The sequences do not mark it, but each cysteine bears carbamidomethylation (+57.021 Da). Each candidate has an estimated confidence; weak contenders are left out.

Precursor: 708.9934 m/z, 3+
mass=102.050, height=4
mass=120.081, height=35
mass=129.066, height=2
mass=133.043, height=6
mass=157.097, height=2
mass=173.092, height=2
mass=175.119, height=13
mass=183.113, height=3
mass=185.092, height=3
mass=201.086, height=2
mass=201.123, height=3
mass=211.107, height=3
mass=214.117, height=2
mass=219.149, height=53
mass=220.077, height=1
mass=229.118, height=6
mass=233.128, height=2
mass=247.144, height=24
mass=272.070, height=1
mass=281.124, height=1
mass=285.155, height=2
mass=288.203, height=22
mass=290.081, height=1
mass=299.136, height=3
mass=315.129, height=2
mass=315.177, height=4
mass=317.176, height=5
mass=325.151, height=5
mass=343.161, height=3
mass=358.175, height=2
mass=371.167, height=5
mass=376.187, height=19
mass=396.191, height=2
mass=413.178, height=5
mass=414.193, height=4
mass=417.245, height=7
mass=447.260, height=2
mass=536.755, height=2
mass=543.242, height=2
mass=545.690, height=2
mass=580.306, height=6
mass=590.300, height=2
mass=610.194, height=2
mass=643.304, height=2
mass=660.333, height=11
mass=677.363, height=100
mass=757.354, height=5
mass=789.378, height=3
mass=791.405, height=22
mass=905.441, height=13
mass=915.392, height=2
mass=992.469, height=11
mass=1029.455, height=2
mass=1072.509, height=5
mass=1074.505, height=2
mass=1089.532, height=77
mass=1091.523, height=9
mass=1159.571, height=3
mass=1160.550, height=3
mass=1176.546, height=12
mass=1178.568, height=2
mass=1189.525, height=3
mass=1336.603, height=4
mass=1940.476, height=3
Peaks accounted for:
175.12 → y_1
288.20 → y_2
417.25 → y_3
580.31 → y_4
677.36 → y_5
791.41 → y_6
905.44 → y_7
992.47 → y_8
1089.53 → y_9
1336.60 → y_11
247.14 → b_2
376.19 → b_3
660.33 → b_6
789.38 → b_7
1072.51 → y_9-NH3
536.76 → y_9-NH3++
358.18 → b_3-H2O
643.30 → b_6-NH3
219.15 → a_2
157.10 → SP-CO internal
173.09 → AE-CO internal
185.09 → SP internal
201.09 → AE internal
201.12 → VE-CO internal
211.11 → VE-H2O internal
214.12 → VN internal
229.12 → VE internal
272.07 → EC-H2O internal
281.12 → PSN-H2O internal
285.16 → VNA internal
290.08 → EC internal
299.14 → PSN internal
315.13 → NAE internal
325.15 → EVN-H2O internal
343.16 → EVN internal
413.18 → PSNN internal
120.08 → imm. F
133.04 → imm. C(cam)
Assignment: FVEVNAECSPSNNPYEIR
Estimated confidence: confident
Mods: only the fixed ones | Formula: C91H137N25O32S | Backbone bonds with an ion: 13 of 17 | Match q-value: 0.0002 | From protein: MIP05510p (CG12973, Q9VP43) | Location: 5-22 | Taxon: Drosophila melanogaster | Stretches of unproven order: F1-V2, V4-A6, C8-S9

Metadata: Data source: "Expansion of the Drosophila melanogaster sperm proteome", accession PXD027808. The analysed material came from Drosophila melanogaster. Proteomic analysis of sperm isolated from seminal vesicles of Drosophila melanogaster males to expand the sperm proteome. Sperm came from 7-day-old virgin and mated males, about 300 males pooled per replicate, with two biological replicates per condition planned. Conditions of this sample: strain: w1118; material: sperm from seminal vesicles; time: 7 days old; medium: cornmeal medium. Peptides were produced with trypsin as the protease. Recorded on Q Exactive.